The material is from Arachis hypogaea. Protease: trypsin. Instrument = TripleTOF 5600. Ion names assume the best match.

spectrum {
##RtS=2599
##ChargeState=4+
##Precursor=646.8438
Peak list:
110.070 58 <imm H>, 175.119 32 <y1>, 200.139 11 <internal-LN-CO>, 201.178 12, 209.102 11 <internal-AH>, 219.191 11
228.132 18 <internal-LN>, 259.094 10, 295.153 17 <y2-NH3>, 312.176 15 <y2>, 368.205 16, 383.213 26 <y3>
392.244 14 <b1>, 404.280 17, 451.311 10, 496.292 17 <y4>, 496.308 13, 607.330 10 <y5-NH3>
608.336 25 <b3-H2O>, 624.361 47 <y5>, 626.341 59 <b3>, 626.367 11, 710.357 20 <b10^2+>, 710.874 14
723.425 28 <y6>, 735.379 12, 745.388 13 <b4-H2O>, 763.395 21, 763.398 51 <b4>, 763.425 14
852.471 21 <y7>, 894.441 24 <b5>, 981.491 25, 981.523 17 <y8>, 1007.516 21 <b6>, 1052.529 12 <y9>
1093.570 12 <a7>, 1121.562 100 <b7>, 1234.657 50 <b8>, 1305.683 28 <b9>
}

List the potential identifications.
1. (itraq8)-SFSHMLNLANLAEEVQIAHR: 0.99

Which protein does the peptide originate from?
phosphoenolpyruvate carboxylase (Ahy_A07g037253, A0A445CI83), residues 97 to 116; it is shared, with other genes numbering 5.